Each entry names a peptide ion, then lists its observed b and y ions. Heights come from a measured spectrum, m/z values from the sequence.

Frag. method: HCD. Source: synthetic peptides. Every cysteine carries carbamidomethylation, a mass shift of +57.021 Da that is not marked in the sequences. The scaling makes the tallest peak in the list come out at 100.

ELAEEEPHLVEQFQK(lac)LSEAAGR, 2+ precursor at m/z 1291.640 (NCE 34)
1881.982 = 78% "y16"
1647.870 = 72% "y14"
1534.786 = 100% "y13"
1435.718 = 81% "y12"
1306.675 = 52% "y11"
1178.616 = 37% "y10"
1147.563 = 22% "b10"
1135.058 = 19% "y19²⁺"
1048.495 = 34% "b9"
1031.548 = 32% "y9"
941.495 = 76% "y16²⁺"
935.411 = 33% "b8"
903.489 = 22% "y8"
703.373 = 40% "y7"
590.289 = 40% "y6"
503.257 = 24% "y5"
374.215 = 46% "y4"
314.171 = 18% "b3"
303.178 = 17% "y3"
243.134 = 31% "b2"
232.140 = 15% "y2"
175.119 = 77% "y1"

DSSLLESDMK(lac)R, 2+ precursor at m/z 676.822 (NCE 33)
1150.577 = 7% "y9"
1063.545 = 15% "y8"
950.461 = 87% "y7"
847.368 = 15% "b8"
837.377 = 100% "y6"
732.341 = 5% "b7"
708.334 = 52% "y5"
621.302 = 12% "y4"
506.276 = 23% "y3"
403.182 = 12% "b4"
375.235 = 7% "y2"
290.098 = 17% "b3"
203.066 = 6% "b2"
175.119 = 76% "y1"

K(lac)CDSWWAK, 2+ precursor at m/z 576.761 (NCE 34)
792.367 = 54% "y6"
677.341 = 18% "y5"
590.309 = 11% "y4"
476.181 = 2% "b3"
404.229 = 38% "y3"
218.150 = 100% "y2"
147.113 = 39% "y1"